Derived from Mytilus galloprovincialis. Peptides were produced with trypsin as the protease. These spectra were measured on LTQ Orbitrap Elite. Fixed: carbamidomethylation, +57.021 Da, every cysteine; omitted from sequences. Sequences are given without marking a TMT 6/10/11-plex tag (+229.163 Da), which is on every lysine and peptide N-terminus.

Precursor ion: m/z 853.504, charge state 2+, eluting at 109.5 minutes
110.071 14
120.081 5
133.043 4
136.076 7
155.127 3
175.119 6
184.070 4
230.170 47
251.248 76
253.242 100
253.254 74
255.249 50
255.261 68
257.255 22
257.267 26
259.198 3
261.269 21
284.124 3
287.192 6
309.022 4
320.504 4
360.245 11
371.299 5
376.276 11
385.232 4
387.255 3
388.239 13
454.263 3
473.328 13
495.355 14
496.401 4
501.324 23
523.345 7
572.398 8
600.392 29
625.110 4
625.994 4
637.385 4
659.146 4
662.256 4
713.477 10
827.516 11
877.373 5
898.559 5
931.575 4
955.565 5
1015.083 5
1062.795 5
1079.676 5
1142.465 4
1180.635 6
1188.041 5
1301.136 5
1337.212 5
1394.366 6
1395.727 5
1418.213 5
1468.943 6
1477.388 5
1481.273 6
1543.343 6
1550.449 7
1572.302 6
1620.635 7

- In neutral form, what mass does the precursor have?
  1704.993 Da. Working: subtract the proton mass 1.00728 from the m/z, then multiply by 2.

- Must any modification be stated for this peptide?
  None to report.

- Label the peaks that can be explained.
  y1 (376.276), y2 (523.345), y3 (637.385), b1 (287.192), b2 (388.239), b3 (501.324), b4 (600.392), b5 (713.477), b6 (827.516), b7 (898.559), a1 (259.198), a2 (360.245), a3 (473.328), a4 (572.398), immonium F (120.081), whole tag (230.170)

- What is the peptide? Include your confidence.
  GTLVLNAGNNFK
Chance of being right: 99%
Close rivals: none

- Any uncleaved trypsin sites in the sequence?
  None.

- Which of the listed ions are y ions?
  y1, y2 and y3.

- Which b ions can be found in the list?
  b1, b2, b3, b4, b5, b6 and b7.

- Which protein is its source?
  Wolfamin (MGAL_10B060138, A0A8B6EXV9), residues 690 to 701.